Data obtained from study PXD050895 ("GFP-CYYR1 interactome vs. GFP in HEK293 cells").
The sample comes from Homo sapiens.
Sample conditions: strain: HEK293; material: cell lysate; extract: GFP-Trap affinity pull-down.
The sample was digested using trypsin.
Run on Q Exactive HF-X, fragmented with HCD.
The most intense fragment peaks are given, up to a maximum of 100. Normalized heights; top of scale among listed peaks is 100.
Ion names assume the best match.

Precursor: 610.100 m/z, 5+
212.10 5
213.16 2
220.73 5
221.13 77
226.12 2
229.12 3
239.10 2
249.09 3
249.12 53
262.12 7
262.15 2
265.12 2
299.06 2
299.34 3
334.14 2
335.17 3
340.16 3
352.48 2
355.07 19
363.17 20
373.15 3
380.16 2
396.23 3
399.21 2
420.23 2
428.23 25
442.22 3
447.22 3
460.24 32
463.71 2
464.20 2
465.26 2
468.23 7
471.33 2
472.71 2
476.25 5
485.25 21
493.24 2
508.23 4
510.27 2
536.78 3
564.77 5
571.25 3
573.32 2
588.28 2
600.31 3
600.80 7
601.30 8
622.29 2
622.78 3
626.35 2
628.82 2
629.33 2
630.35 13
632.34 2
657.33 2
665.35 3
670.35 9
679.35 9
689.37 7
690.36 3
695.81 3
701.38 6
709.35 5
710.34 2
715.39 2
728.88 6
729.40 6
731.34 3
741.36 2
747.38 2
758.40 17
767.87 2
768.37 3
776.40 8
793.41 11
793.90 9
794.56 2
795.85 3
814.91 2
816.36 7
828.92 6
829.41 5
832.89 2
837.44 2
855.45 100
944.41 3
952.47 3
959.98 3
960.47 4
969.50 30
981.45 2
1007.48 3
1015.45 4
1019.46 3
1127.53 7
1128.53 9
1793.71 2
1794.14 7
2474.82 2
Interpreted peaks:
- y3, 399.21
- y7, 816.36
- y8, 944.41
- y8(2+), 472.71
- y9, 1015.45
- y9(2+), 508.23
- y10, 1128.53
- y10(2+), 564.77
- y11(2+), 622.29
- y12(2+), 695.81
- y13(2+), 731.34
- y14(2+), 795.85
- y22(3+), 829.41
- b8(2+), 536.78
- b10(2+), 628.82
- b11(2+), 679.35
- b12(2+), 728.88
- b13(2+), 793.41
- b14(2+), 828.92
- b16(2+), 959.98
- y8-H2O(2+), 463.71
- y8-NH3(2+), 464.20
- b5-NH3, 657.33
- b11-H2O(2+), 670.35
- y11(2+) isotope, 622.78
Rank 1: RFQELQRNPSTVEAFDLAQSNSEHSR (prob. 0.90)
Modified residues: none
Molecular formula: C128H200N42O45
Monoisotopic mass: 3045.4653 Da
Taxon: Homo sapiens
Residues the ladder does not order: R1-E4, L5-N8, P9-S10, S20-E23, H24-R26